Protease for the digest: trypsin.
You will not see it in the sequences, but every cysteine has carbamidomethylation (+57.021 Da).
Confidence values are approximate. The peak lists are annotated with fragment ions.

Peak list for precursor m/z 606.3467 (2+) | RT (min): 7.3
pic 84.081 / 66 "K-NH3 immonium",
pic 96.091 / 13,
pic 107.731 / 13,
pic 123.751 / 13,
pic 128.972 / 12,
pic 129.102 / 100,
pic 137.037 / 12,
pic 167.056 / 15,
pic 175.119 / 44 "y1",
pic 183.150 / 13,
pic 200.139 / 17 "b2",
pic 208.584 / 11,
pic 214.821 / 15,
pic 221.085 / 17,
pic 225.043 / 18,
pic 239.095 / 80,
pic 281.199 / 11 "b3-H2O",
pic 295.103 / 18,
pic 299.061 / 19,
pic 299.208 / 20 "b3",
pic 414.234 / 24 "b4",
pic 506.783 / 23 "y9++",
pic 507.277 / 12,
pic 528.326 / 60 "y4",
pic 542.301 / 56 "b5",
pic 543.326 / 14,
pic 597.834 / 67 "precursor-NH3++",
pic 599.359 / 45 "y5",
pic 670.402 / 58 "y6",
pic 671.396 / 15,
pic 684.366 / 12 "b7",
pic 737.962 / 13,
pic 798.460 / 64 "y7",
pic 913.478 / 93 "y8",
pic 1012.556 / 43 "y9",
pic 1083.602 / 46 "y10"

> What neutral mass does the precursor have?
By the relation M = (m/z − 1.00728) × 2, M is 1210.679 Da.

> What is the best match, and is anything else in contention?
KAVDQAAPQKR
Reliability: 0.99

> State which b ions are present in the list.
b2, b3, b4, b5 and b7.

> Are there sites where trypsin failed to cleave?
Cleavage was missed after K1 and K10, for a total of 2.

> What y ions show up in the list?
y1, y4, y5, y6, y7, y8, y9 and y10.

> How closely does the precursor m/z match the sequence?
Referenced to the computed m/z of 606.3464, the error is +0.5 ppm.